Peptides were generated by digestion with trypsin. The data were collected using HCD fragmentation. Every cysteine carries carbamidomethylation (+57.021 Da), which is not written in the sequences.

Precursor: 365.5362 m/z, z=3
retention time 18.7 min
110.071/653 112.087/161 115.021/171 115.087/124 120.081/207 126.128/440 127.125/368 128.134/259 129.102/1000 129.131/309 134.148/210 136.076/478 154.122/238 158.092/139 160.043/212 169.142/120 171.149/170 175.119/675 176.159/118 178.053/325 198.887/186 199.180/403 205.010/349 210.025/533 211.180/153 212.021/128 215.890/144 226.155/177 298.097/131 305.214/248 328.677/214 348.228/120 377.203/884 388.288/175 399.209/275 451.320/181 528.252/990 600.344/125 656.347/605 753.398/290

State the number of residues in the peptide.
9 residues long.

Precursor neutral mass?
1093.587 Da. Working: subtract the proton mass 1.00728 from the m/z, then multiply by 3.

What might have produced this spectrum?
IIDPKESHR, probability 0.99

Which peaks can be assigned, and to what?
immonium H 110.071 | immonium R-NH3 112.087 | y1-NH3 158.092 | y1 175.119 | a2 199.180 | internal PK 226.155 | y5(2+) 328.677 | y6(2+) 377.203 | y3 399.209 | y4 528.252 | y5 656.347 | y6 753.398

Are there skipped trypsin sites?
1, on the C-terminal side of K5.